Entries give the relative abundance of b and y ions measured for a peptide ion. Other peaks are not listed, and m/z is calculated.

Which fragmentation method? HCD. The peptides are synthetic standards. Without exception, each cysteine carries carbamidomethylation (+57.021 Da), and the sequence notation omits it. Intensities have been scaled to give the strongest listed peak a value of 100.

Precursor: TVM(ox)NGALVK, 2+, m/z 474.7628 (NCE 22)
ion 147.113: 9 <y1>
ion 201.123: 39 <b2>
ion 246.181: 3 <y2>
ion 348.159: 5 <b3>
ion 359.265: 2 <y3>
ion 374.705: 21 <y7++>
ion 424.239: 11 <y8++>
ion 462.202: 1 <b4>
ion 487.324: 4 <y5>
ion 590.260: 1 <b6>
ion 601.367: 16 <y6>
ion 703.344: 1 <b7>
ion 748.402: 100 <y7>
ion 802.413: 3 <b8>
ion 847.471: 1 <y8>

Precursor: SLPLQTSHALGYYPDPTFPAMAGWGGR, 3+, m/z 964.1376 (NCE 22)
ion 175.119: 1 <y1>
ion 201.123: 3 <b2>
ion 232.140: 1 <y2>
ion 289.162: 5 <y3>
ion 298.176: 1 <b3>
ion 451.719: 18 <y9++>
ion 475.241: 2 <y4>
ion 524.793: 1 <b10++>
ion 525.253: 8 <y10++>
ion 532.263: 7 <y5>
ion 539.319: 1 <b5>
ion 553.304: 4 <b11++>
ion 603.300: 6 <y6>
ion 624.303: 49 <y12++>
ion 634.835: 15 <b12++>
ion 681.817: 1 <y13++>
ion 716.367: 11 <b13++>
ion 730.343: 100 <y14++>
ion 734.340: 4 <y7>
ion 764.893: 2 <b14++>
ion 805.377: 3 <y8>
ion 811.875: 38 <y15++>
ion 822.407: 3 <b15++>
ion 864.457: 1 <b8>
ion 870.933: 1 <b16++>
ion 893.406: 3 <y16++>
ion 902.430: 68 <y9>
ion 921.457: 4 <b17++>
ion 935.495: 3 <b9>
ion 994.991: 6 <b18++>
ion 1043.518: 1 <b19++>
ion 1048.579: 10 <b10>
ion 1049.499: 10 <y10>
ion 1105.600: 8 <b11>
ion 1126.023: 1 <y21++>
ion 1144.556: 1 <b21++>
ion 1150.546: 3 <y11>
ion 1176.547: 2 <y22++>
ion 1180.075: 1 <b22++>
ion 1247.599: 21 <y12>
ion 1268.663: 30 <b12>
ion 1301.625: 1 <b24++>
ion 1345.645: 3 <y25++>
ion 1362.626: 4 <y13>
ion 1431.727: 39 <b13>
ion 1459.679: 26 <y14>
ion 1622.742: 2 <y15>
ion 1643.806: 7 <b15>
ion 1988.975: 1 <b18>

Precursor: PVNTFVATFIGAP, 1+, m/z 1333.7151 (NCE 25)
ion 559.287: 21 <b5>
ion 658.356: 40 <b6>
ion 729.393: 34 <b7>
ion 830.441: 24 <b8>
ion 977.509: 32 <b9>
ion 1090.593: 32 <b10>
ion 1147.615: 30 <b11>
ion 1218.652: 100 <b12>

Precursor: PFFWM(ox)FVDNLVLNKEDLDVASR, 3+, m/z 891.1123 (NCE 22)
ion 175.119: 19 <y1>
ion 245.128: 68 <b2>
ion 333.188: 11 <y3>
ion 392.197: 67 <b3>
ion 432.257: 33 <y4>
ion 547.283: 12 <y5>
ion 573.791: 17 <y10++>
ion 578.276: 12 <b4>
ion 630.333: 30 <y11++>
ion 660.367: 14 <y6>
ion 679.867: 19 <y12++>
ion 725.312: 20 <b5>
ion 775.394: 11 <y7>
ion 793.431: 35 <y14++>
ion 850.944: 23 <y15++>
ion 900.479: 28 <y16++>
ion 904.437: 33 <y8>
ion 971.448: 18 <b7>
ion 974.013: 52 <y17++>
ion 1047.530: 81 <y18++>
ion 1140.570: 80 <y19++>
ion 1146.575: 16 <y10>
ion 1214.104: 100 <y20++>
ion 1259.659: 19 <y11>

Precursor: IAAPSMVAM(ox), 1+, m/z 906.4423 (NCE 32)
ion 166.053: 33 <y1>
ion 185.128: 18 <b2>
ion 237.090: 62 <y2>
ion 256.166: 21 <b3>
ion 336.159: 26 <y3>
ion 353.218: 5 <b4>
ion 440.250: 7 <b5>
ion 467.199: 17 <y4>
ion 571.291: 36 <b6>
ion 651.284: 100 <y6>
ion 670.359: 27 <b7>
ion 722.321: 26 <y7>
ion 741.396: 6 <b8>

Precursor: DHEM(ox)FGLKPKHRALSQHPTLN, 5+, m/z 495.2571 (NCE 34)
ion 127.050: 1 <b2++>
ion 133.061: 100 <y1>
ion 246.145: 2 <y2>
ion 253.093: 54 <b2>
ion 265.089: 2 <b4++>
ion 338.623: 1 <b5++>
ion 347.193: 1 <y3>
ion 367.134: 2 <b6++>
ion 382.136: 21 <b3>
ion 444.245: 1 <y4>
ion 467.928: 1 <y12+++>
ion 498.254: 2 <b12+++>
ion 529.171: 13 <b4>
ion 581.304: 2 <y5>
ion 631.325: 25 <b16+++>
ion 676.240: 2 <b5>
ion 677.011: 25 <b17+++>
ion 733.261: 6 <b6>
ion 846.345: 6 <b7>
ion 946.483: 11 <b16++>

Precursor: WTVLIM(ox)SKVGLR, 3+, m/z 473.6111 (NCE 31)
ion 175.119: 27 <y1>
ion 222.650: 2 <y4++>
ion 286.698: 3 <y5++>
ion 288.134: 17 <b2>
ion 288.203: 4 <y2>
ion 330.214: 3 <y6++>
ion 345.224: 37 <y3>
ion 387.203: 8 <b3>
ion 403.731: 49 <y7++>
ion 444.293: 54 <y4>
ion 460.273: 66 <y8++>
ion 516.815: 100 <y9++>
ion 566.350: 78 <y10++>
ion 572.388: 13 <y5>
ion 616.873: 48 <y11++>
ion 622.857: 4 <b11++>
ion 659.420: 55 <y6>
ion 806.455: 39 <y7>
ion 919.539: 21 <y8>
ion 1032.623: 10 <y9>

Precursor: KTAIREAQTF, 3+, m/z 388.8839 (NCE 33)
ion 166.086: 100 <y1>
ion 230.150: 3 <b2>
ion 267.134: 12 <y2>
ion 350.211: 6 <b6++>
ion 385.730: 25 <b7++>
ion 449.759: 8 <b8++>
ion 699.415: 5 <b6>
ion 898.510: 6 <b8>

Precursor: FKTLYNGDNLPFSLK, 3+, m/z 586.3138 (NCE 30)
ion 147.113: 9 <y1>
ion 260.197: 7 <y2>
ion 276.171: 8 <b2>
ion 296.179: 14 <y5++>
ion 347.229: 15 <y3>
ion 377.218: 2 <b3>
ion 412.719: 1 <b7++>
ion 470.232: 1 <b8++>
ion 490.302: 5 <b4>
ion 494.297: 11 <y4>
ion 527.254: 1 <b9++>
ion 583.796: 1 <b10++>
ion 591.350: 100 <y5>
ion 653.366: 4 <b5>
ion 704.434: 7 <y6>
ion 767.409: 1 <b6>
ion 818.477: 10 <y7>
ion 933.504: 5 <y8>
ion 939.457: 4 <b8>
ion 990.525: 5 <y9>
ion 1053.500: 12 <b9>
ion 1104.568: 1 <y10>
ion 1166.584: 1 <b10>

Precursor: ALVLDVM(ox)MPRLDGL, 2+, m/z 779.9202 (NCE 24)
ion 132.102: 3 <y1>
ion 185.128: 58 <b2>
ion 189.123: 3 <y2>
ion 284.197: 100 <b3>
ion 304.150: 3 <y3>
ion 397.281: 24 <b4>
ion 417.234: 1 <y4>
ion 512.308: 27 <b5>
ion 524.270: 6 <y9++>
ion 571.807: 2 <b10++>
ion 573.336: 6 <y5>
ion 581.783: 4 <y10++>
ion 611.376: 23 <b6>
ion 628.349: 3 <b11++>
ion 638.325: 50 <y11++>
ion 670.388: 92 <y6>
ion 685.862: 9 <b12++>
ion 687.860: 48 <y12++>
ion 714.373: 9 <b13++>
ion 744.402: 3 <y13++>
ion 758.412: 22 <b7>
ion 801.429: 45 <y7>
ion 889.452: 21 <b8>
ion 948.464: 74 <y8>
ion 986.505: 7 <b9>
ion 1047.533: 38 <y9>
ion 1142.606: 4 <b10>
ion 1162.559: 100 <y10>
ion 1255.690: 5 <b11>
ion 1275.644: 72 <y11>
ion 1374.712: 13 <y12>

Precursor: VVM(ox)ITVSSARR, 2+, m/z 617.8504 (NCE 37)
ion 175.119: 100 <y1>
ion 199.144: 63 <b2>
ion 346.180: 56 <b3>
ion 388.722: 20 <y7++>
ion 445.264: 17 <y8++>
ion 518.782: 8 <y9++>
ion 560.311: 8 <b5>
ion 568.316: 17 <y10++>
ion 576.321: 30 <y5>
ion 675.390: 21 <y6>
ion 776.437: 50 <y7>
ion 889.521: 22 <y8>

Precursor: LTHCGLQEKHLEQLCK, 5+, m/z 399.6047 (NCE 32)
ion 147.113: 82 <y1>
ion 215.139: 26 <b2>
ion 307.143: 100 <y2>
ion 352.198: 12 <b3>
ion 420.228: 30 <y3>
ion 464.239: 33 <y7++>
ion 548.286: 29 <y4>
ion 569.250: 32 <b5>
ion 592.808: 7 <y9++>
ion 602.798: 9 <b10++>
ion 677.329: 25 <y5>
ion 682.334: 8 <b6>
ion 790.413: 16 <y6>
ion 927.472: 16 <y7>